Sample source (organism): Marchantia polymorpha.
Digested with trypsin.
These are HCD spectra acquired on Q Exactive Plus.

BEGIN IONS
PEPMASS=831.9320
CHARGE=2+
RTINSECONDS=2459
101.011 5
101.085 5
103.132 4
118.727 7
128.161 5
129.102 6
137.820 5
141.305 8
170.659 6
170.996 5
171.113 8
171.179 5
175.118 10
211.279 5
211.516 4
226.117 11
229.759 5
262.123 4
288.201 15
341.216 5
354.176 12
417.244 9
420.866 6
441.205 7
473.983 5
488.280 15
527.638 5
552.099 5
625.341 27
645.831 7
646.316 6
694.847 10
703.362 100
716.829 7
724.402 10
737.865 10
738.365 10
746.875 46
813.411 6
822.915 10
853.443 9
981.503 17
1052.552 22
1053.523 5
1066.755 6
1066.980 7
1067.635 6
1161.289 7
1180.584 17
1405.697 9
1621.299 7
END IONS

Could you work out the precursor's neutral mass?
Result 1661.849 Da; calc: (m/z − 1.00728) × 2.

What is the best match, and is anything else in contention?
VASPQQAQEVHAEIR 0.99

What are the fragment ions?
703.36 is y12^2, 746.88 is y13^2, 625.34 is y5, 1052.55 is y9, 1180.58 is y10, 981.50 is y8, 288.20 is y2, 488.28 is y4, 354.18 is int(PQQ), 226.12 is int(PQ), 738.37 is y13-NH3^2, 724.40 is y6, 175.12 is y1, 694.85 is y12-NH3^2, 822.92 is precursor-H2O^2, 737.87 is y13-H2O^2, 1405.70 is y12, 853.44 is y7, 417.24 is y3, 171.11 is b2, 441.21 is int(SPQQ), 645.83 is y11-H2O^2, 646.32 is y11-NH3^2

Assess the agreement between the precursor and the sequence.
m/z (calc) = 831.9315; error = +0.6 ppm.

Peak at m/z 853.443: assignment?
The peak at m/z 853.443 is assigned to y7, which represents the last 7 residues (EVHAEIR), charge 1+.